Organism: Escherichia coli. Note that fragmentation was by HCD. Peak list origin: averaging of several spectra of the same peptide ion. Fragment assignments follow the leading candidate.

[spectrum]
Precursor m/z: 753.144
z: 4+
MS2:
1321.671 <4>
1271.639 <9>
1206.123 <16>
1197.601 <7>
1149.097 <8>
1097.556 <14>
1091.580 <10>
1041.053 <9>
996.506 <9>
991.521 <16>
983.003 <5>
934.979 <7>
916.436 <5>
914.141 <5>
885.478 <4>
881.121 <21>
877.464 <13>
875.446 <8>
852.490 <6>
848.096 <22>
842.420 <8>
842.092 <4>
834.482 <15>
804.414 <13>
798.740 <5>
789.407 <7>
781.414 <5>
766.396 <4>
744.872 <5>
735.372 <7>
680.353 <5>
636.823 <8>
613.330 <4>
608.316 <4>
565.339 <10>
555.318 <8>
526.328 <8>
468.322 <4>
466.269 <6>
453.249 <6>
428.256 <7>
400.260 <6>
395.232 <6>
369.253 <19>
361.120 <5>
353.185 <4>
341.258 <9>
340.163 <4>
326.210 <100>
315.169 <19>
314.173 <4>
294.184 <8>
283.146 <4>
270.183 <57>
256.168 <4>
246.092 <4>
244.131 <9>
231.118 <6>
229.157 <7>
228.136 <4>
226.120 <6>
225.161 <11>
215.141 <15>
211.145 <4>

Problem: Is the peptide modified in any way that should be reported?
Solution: No, none to report.

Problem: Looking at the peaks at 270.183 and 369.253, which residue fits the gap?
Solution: The interval measures 99.070 and matches valine (V), residue mass 99.068.

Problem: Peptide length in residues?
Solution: Number of residues: 28.

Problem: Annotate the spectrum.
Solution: y2 +FK at 294.184, y3 +T at 395.232, y4 +A at 466.269, y5 +V at 565.339, y7 +TD at 781.414, y9 +NT at 996.506, y10 +T at 1097.556, y11 2+ +K at 613.330, y16 2+ at 877.464, y17 2+ +D at 934.979, y18 2+ +L at 991.521, y19 2+ +V at 1041.053, y20 2+ +T at 1091.580, y21 2+ +D at 1149.097, y21 3+ at 766.396, y22 2+ +N at 1206.123, y22 3+ at 804.414, y23 2+ +M at 1271.639, y23 3+ at 848.096, y24 3+ +V at 881.121, y25 3+ +V at 914.141, b3 +GVL at 270.183, b4 +V at 369.253, b5 +V at 468.322, y18-NH3 2+ at 983.003, y22-NH3 2+ at 1197.601, a4 at 341.258, internal-VM at 231.118, internal-MN at 246.092, internal-MND at 361.120

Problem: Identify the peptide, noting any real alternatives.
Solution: GVLVVMNDTVLDGRDVTKTNTTDVATFK
Confidence: very high
Other contenders: nothing close

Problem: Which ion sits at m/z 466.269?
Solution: The peak at m/z 466.269 is y4: the last 4 residues (ATFK), charge 1+.

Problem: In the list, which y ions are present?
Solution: y2, y3, y4, y5, y7, y9, y10, y11, y16, y17, y18, y19, y20, y21, y22, y23, y24 and y25.

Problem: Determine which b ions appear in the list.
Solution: b3, b4 and b5.